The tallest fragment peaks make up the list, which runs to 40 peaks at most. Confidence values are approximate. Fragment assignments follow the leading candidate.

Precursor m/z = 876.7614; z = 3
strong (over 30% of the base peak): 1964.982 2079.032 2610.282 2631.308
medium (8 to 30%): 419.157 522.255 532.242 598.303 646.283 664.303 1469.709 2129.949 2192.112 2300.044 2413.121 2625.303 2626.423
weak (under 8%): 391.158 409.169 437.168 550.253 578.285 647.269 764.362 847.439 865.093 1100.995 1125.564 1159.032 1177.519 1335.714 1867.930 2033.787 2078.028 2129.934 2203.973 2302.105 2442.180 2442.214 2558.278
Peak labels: 1469.709 y13, 1867.930 y17, 1964.982 y18 +P, 2079.032 y19 +N, 2192.112 y20 +L, 2442.214 y22 +SY, 437.168 b4, 550.253 b5 +L, 664.303 b6 +N, 419.157 b4-H2O, 532.242 b5-H2O, 646.283 b6-H2O, 647.269 b6-NH3, 409.169 a4, 522.255 a5
Putative peptide: EGSYLNPGDILTFTNEKIEGDSTK
How sure: probable, 90%
Molecular formula: C114H178N28O43
Share of listed intensity explained: 54%
Bond coverage: 6 of 23
Protein's organism: Chryseobacterium nematophagum
Precursor neutral mass: 2627.262 Da
Stretches of unproven order: E1-G2, S3-Y4, G8-L11, T12-K24

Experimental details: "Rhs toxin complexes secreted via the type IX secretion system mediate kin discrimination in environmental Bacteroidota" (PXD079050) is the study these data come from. Origin (species): Chryseobacterium nematophagum. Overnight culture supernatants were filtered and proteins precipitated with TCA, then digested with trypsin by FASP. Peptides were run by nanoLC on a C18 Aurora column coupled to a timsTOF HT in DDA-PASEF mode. Recorded for this sample: material: culture supernatant (secreted proteins); time: overnight culture; extract: TCA precipitation. Proteolysis was carried out with trypsin. MS/MS acquired on timsTOF HT.